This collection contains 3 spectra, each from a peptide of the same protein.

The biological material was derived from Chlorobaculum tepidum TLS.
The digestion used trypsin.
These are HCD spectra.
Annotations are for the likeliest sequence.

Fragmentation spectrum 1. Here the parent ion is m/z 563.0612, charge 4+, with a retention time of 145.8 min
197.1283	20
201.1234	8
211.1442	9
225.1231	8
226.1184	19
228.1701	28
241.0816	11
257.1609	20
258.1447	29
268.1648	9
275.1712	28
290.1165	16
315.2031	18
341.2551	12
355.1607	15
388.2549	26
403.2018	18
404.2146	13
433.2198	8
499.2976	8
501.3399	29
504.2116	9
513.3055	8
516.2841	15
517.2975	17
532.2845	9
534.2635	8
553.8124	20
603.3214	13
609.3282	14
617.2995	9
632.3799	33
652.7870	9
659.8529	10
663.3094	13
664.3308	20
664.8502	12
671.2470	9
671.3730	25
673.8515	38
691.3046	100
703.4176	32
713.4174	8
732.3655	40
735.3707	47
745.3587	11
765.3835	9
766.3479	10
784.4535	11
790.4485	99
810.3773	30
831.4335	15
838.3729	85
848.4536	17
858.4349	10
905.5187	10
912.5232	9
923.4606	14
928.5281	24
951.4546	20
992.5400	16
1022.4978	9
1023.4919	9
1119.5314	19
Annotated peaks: 211.1442 (b2-NH3); 228.1701 (b2); 257.1609 (y2-H2O); 258.1447 (y2-NH3); 275.1712 (y2); 290.1165 (SAM internal); 341.2551 (b3); 355.1607 (PQE internal); 388.2549 (y3); 403.2018 (ISAM internal); 501.3399 (y4); 513.3055 (b5); 609.3282 (b11++); 632.3799 (y5); 664.8502 (b12-H2O++); 673.8515 (b12++); 703.4176 (y6); 790.4485 (y7); 992.5400 (b9)
Assignment: VKIGDKTYSPQEISAMILQK
Confidence: confident, 99%
Looks chimeric with: RFEEEFLAM[+15.9949]LEQK, charge 3, m/z 562.61; its peaks: 404.2146 (y3); 433.2198 (b3); 517.2975 (y4); 664.3308 (y5); 691.3046 (b5); 735.3707 (y6); 838.3729 (b6); 848.4536 (y7); 951.4546 (b7); 1022.4978 (b8)

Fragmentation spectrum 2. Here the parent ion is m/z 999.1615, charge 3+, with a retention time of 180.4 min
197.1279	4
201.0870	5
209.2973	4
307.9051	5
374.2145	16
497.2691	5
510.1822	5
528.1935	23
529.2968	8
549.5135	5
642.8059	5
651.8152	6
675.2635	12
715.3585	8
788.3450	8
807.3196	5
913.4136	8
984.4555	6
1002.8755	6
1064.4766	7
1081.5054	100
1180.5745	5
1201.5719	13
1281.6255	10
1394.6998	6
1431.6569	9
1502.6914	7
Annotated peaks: 197.1279 (VP internal); 201.0870 (AE internal); 374.2145 (y3); 510.1822 (b5-H2O); 528.1935 (b5); 642.8059 (b12-H2O++); 651.8152 (b12++); 675.2635 (b6); 788.3450 (b7); 913.4136 (y7); 984.4555 (y8); 1064.4766 (y9-NH3); 1081.5054 (y9); 1180.5745 (y10); 1201.5719 (b11); 1281.6255 (y11); 1394.6998 (y12); 1431.6569 (b13); 1502.6914 (b14)
Assignment: [-17.0265]-QTAEDFLGEKVTEAVITVPAYFNDAQR
Confidence: confident, 99%

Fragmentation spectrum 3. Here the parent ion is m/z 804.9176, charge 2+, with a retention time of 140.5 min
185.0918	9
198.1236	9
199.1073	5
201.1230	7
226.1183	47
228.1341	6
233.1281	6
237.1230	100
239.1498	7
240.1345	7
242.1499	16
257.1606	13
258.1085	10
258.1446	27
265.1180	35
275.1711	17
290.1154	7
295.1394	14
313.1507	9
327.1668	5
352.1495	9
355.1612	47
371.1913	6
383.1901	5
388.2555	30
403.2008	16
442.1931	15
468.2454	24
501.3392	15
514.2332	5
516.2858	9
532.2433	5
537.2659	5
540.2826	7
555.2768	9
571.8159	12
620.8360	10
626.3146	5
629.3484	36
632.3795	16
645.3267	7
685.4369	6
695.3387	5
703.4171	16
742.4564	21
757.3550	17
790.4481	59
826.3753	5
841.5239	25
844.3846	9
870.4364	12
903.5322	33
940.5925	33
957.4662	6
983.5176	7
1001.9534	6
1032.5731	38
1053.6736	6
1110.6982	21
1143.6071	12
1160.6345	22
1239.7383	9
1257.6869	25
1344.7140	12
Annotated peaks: 185.0918 (SP internal); 198.1236 (PQ-CO internal); 201.1230 (IS internal); 226.1183 (PQ internal); 237.1230 (a2); 242.1499 (LQ internal); 257.1606 (y2-H2O); 258.1085 (QE internal); 258.1446 (y2-NH3); 265.1180 (b2); 275.1711 (y2); 290.1154 (SAM internal); 295.1394 (SPQ-H2O internal); 313.1507 (SPQ internal); 352.1495 (b3); 355.1612 (PQE internal); 371.1913 (QEI internal); 388.2555 (y3); 403.2008 (ISAM internal); 442.1931 (SPQE internal); 468.2454 (PQEI internal); 501.3392 (y4); 555.2768 (PQEIS internal); 571.8159 (y10-H2O++); 620.8360 (y11-NH3++); 626.3146 (PQEISA internal); 629.3484 (y11++); 632.3795 (y5); 703.4171 (y6); 790.4481 (y7); 903.5322 (y8); 1032.5731 (y9); 1143.6071 (y10-NH3); 1160.6345 (y10); 1257.6869 (y11); 1344.7140 (y12)
Assignment: TYSPQEISAMILQK
Confidence: confident, 99%

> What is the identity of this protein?
Chaperone protein DnaK (dnaK, Q8KEP3).

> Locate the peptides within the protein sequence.
VKIGDKTYSPQEISAMILQK (100-119), TYSPQEISAMILQK (106-119), QTAEDFLGEKVTEAVITVPAYFNDAQR (122-148).

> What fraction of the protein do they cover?
That is 47 of 633 residues, so 7%.